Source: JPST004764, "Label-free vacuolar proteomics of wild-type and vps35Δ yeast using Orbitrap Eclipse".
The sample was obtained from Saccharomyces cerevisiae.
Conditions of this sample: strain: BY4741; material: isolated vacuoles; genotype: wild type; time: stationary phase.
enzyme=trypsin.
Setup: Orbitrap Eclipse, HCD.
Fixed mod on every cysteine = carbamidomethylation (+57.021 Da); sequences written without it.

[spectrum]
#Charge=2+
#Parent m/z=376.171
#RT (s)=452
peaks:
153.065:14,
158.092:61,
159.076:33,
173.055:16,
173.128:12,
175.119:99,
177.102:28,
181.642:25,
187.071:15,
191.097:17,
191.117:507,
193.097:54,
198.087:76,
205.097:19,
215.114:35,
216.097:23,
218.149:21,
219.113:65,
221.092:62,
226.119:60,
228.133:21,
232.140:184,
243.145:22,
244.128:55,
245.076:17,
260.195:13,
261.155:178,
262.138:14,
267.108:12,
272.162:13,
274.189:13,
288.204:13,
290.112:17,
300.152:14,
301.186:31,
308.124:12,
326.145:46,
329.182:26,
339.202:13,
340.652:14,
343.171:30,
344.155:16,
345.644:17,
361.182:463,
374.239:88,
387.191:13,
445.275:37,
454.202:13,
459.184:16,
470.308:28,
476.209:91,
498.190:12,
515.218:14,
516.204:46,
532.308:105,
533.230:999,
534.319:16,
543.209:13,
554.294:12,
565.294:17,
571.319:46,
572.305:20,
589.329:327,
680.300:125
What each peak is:
| m/z | ion |
|---|---|
| 175.12 | y1 |
| 232.14 | y2 |
| 361.18 | y3 |
| 476.21 | y4 |
| 533.23 | y5 |
| 680.30 | y6 |
| 340.65 | y6++ |
| 219.11 | b2 |
| 158.09 | y1-NH3 |
| 215.11 | y2-NH3 |
| 343.17 | y3-H2O |
| 344.16 | y3-NH3 |
| 459.18 | y4-NH3 |
| 515.22 | y5-H2O |
| 516.20 | y5-NH3 |
| 191.12 | a2 |
| 159.08 | EG-CO internal |
| 173.06 | GD internal |
| 177.10 | FG-CO internal |
| 187.07 | EG internal |
| 205.10 | FG internal |
| 245.08 | DE internal |
Rank 1: AFGDEGR - 0.99
Modifications: none | Chemical formula: C31H46N10O12 | Calculated mass: 750.3297 Da | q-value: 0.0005 | Protein's organism: Saccharomyces cerevisiae | Stretches of unproven order: none